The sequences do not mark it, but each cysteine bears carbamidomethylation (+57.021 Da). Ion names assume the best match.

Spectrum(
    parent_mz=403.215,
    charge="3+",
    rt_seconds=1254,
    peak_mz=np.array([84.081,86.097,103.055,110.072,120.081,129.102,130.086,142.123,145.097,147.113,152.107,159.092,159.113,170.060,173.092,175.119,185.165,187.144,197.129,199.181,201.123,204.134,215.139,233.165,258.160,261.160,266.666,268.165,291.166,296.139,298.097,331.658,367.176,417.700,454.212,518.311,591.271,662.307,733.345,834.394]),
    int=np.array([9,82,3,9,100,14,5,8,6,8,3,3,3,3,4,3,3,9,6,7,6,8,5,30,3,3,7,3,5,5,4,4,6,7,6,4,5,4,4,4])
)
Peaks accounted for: 147.113 (y1) | 454.212 (y3) | 591.271 (y4) | 296.139 (y4(2+)) | 662.307 (y5) | 331.658 (y5(2+)) | 733.345 (y6) | 367.176 (y6(2+)) | 834.394 (y7) | 417.700 (y7(2+)) | 261.160 (b2) | 129.102 (y1-H2O) | 130.086 (y1-NH3) | 233.165 (a2) | 145.097 (internal TA-CO) | 173.092 (internal TA) | 187.144 (internal LT-CO) | 197.129 (internal LT-H2O) | 215.139 (internal LT) | 298.097 (internal HC) | 84.081 (K-NH3 immonium) | 86.097 (L/I immonium) | 110.072 (H immonium) | 120.081 (F immonium)
Proposed sequence: FILTAAHCFK, very high
Intensity explained: 82%
Bonds covered: 7 of 9
Measured neutral mass: 1206.623 Da

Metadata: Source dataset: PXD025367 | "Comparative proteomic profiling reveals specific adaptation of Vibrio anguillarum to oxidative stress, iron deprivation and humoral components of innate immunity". Recorded for this sample: organism: Vibrio anguillarum. The proteins were cleaved with trypsin. The peptide ions were fragmented by HCD; the mass spectrometer was Q Exactive.